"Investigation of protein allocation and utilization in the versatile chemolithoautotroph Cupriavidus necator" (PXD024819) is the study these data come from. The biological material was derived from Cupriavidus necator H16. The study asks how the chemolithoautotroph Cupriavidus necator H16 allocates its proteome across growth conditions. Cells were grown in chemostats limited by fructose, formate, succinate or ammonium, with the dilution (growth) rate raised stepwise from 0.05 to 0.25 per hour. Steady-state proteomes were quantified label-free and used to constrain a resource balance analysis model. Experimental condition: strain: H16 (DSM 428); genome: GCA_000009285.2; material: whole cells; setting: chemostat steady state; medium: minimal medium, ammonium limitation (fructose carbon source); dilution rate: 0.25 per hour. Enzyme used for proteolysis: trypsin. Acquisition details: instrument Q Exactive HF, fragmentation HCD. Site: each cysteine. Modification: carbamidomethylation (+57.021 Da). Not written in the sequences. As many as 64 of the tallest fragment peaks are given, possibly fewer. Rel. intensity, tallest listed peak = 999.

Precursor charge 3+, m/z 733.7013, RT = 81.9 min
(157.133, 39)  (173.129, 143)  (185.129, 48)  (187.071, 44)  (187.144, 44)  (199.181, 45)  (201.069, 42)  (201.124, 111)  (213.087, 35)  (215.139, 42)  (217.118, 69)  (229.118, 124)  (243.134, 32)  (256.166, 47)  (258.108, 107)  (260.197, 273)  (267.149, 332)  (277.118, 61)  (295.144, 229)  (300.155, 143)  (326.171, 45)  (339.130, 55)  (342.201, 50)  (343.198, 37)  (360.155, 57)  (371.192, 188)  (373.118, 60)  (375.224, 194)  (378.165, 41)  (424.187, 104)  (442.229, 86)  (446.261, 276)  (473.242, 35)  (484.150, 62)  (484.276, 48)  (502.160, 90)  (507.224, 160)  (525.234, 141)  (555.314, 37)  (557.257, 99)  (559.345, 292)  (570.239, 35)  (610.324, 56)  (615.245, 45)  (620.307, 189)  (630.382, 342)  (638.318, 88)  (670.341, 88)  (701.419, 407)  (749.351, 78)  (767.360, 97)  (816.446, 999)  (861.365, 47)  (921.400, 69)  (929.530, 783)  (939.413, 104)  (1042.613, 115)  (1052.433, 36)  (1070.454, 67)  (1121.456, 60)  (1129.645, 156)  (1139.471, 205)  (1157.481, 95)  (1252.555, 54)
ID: FFETIEN(+0.98)GMSILDAALADLK (confidence 95%)
Elemental formula: C99H155N21O33S
Calculated mass: 2198.0817 Da
Mass error: +0.2 ppm
Bonds covered: 16 of 19
From protein: Alanine--tRNA ligase (alaS, Q0K823)
Organism: Cupriavidus necator
Order not shown by the fragments: N7-G8, L19-K20
Marked peaks:
816.446 y(8)
929.530 y(9)
701.419 y(7)
630.382 y(6)
267.149 a(2)
559.345 y(5)
446.261 y(4)
260.197 y(2)
295.144 b(2)
1139.471 b(10)-H2O
375.224 y(3)
620.307 b(5)-H2O
371.192 int(LDAA)
507.224 b(4)-H2O
1129.645 y(11)
173.129 int(SI-CO)
300.155 int(LDA)
525.234 b(4)
229.118 int(LD)
1042.613 y(10)
201.124 int(SI)
258.108 int(DAA)
424.187 b(3)
939.413 b(8)
767.360 b(6)
1157.481 b(10)
638.318 b(5)
749.351 b(6)-H2O
921.400 b(8)-H2O
1070.454 b(9)
277.118 int(FE)
360.155 int(FET-H2O)
610.324 a(5)
1252.555 b(11)-H2O
342.201 int(ILD)
185.129 int(AL)
256.166 int(AAL)
187.071 int(DA)
187.144 int(TI-CO)
215.139 int(TI)
378.165 int(FET)
157.133 int(AL-CO)
1052.433 b(9)-H2O
243.134 int(IE)